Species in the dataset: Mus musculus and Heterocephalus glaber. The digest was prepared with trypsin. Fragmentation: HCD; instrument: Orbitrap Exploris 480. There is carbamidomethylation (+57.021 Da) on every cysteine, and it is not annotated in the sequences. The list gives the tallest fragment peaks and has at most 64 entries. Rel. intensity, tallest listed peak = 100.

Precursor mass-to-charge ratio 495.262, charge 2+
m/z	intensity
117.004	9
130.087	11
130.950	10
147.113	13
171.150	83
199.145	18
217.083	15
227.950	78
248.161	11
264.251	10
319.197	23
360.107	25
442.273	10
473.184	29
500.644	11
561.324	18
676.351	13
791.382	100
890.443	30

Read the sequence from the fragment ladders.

The 2+ precursor ion, m/z 495.262, has neutral mass 988.509 Da.

The y ladder begins at 19.018 (water plus a proton) and is read from the C-terminus:
y1 147.113: +128.095 = K
y2 248.161: +101.048 = T
y3 319.197: +71.036 = A
y5 561.324: +242.127 = perhaps E + L/I, or K + N (order unknown)
y6 676.351: +115.027 = D
y7 791.382: +115.031 = D
y8 890.443: +99.061 = V
End of the y ladder to MH+: 99.07 = V

These steps get as far as VVDD[242.127 Da]ATK, leaving the gaps open.

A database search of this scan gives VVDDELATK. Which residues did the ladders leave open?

EL accounts for the 242.127 gap (calc. 242.127).
Calculated mass 988.508 Da; observed 988.509 Da.

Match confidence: 99%
Peak assignments:
ion	m/z
y1-NH3	130.087
y1	147.113
a2	171.150
b2	199.145
y2	248.161
y3	319.197
internal DDE	360.107
y5	561.324
y6	676.351
y7	791.382
y8	890.443